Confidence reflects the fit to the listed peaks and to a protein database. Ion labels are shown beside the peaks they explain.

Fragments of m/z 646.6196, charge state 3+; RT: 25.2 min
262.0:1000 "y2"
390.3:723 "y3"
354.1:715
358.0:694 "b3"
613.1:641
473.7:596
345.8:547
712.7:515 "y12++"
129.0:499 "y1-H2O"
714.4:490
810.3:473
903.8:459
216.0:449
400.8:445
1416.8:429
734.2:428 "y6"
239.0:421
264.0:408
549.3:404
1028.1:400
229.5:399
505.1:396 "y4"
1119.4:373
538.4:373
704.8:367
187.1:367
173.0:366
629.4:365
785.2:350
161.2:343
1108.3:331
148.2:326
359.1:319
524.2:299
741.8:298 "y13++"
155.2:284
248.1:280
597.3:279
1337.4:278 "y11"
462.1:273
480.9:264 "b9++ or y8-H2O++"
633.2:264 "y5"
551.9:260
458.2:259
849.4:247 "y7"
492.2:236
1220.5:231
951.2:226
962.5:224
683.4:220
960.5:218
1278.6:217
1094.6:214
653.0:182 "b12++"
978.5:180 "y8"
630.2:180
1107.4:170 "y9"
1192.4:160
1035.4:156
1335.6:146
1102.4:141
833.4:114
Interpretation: IEDVGSDDEEDTKDKDK
Posterior probability: 99%
Runners-up: nothing close
Precursor error: -0.8 ppm; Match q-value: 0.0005; Protein's organism: Danio rerio; Neutral mass: 1936.837 Da; Order not shown by the fragments: I1-D3, D16-K17

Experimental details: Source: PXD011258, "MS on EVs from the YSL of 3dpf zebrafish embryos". Sample source (organism): Danio rerio. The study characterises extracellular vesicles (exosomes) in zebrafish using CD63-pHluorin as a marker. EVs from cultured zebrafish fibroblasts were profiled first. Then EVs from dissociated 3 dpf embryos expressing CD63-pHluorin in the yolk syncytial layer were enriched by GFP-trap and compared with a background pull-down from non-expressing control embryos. The enzyme used for digestion was trypsin. Setup: LTQ Orbitrap, HCD. Fragment masses are of low resolution, good to about 0.5 m/z.